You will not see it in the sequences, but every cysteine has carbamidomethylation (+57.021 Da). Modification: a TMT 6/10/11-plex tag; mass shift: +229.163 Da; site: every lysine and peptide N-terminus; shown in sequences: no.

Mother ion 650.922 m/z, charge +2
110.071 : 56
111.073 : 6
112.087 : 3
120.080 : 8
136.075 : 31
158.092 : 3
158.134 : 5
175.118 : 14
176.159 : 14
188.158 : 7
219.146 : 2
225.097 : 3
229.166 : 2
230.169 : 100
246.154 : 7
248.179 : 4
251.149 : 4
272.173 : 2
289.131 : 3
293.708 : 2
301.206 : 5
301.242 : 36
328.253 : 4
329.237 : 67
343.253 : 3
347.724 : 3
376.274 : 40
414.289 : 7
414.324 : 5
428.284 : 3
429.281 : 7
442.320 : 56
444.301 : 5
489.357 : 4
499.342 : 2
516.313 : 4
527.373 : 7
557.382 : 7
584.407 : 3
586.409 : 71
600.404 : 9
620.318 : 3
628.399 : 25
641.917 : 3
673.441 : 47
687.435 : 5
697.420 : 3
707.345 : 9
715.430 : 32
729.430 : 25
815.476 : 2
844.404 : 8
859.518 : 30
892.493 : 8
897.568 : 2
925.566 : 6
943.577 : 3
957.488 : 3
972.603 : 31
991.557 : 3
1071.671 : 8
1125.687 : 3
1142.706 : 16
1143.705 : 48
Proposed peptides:
* VLWSPIK | high
Modifications: only the fixed ones
Molecular formula: C58[13C]8H107N11[15N]2O13
Share of listed intensity explained: 60%
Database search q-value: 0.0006
Protein: Glutathione peroxidase (NEMVEDRAFT_v1g238222, A7RH41)
Organism: Nematostella vectensis
Measured neutral mass: 1299.829 Da
Stretches of unproven order: none
Ions assigned:
376.274 y1
489.357 y2
586.409 y3
673.441 y4
859.518 y5
972.603 y6
329.237 b1
442.320 b2
628.399 b3
715.430 b4
925.566 b6
697.420 b4-H2O
301.242 a1
414.324 a2
600.404 a3
687.435 a4
897.568 a6
641.917 precursor-H2O++
230.169 whole tag

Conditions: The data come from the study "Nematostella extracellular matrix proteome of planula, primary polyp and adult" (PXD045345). Sample organism: Nematostella vectensis. The sample: material: decellularized mesoglea (extracellular matrix). Protease: trypsin. Instrument used: Q Exactive.